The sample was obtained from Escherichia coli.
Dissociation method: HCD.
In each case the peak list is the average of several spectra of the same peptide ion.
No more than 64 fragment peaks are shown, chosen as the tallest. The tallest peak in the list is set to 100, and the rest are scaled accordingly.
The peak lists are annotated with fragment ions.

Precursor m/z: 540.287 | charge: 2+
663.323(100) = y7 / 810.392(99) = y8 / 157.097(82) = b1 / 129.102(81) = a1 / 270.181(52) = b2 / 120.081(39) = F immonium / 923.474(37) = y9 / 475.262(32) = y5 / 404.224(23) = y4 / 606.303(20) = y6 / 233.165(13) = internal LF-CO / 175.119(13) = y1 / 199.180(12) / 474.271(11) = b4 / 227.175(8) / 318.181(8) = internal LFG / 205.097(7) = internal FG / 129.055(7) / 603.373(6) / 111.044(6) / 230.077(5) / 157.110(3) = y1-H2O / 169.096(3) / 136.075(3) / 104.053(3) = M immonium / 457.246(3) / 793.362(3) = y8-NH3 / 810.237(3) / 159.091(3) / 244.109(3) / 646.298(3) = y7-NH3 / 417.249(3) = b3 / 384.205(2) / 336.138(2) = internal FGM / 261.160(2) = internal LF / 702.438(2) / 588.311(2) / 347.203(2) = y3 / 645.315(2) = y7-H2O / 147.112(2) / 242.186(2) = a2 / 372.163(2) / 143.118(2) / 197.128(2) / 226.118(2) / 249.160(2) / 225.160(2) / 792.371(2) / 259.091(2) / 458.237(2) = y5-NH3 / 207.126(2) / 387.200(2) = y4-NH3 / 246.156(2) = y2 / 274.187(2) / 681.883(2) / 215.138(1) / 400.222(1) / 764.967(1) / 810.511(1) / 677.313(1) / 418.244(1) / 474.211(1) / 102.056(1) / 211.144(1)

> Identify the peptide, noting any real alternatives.
1. (carb)-ILFGMAGTAR (confidence 99%)

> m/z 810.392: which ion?
The m/z 810.392 peak is y8, meaning the last 8 residues (FGMAGTAR), charge 1+.

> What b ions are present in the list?
b1, b2, b3 and b4.

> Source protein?
N-acetylneuraminate anomerase NanQ (nanQ, P45424), residues 81 to 90.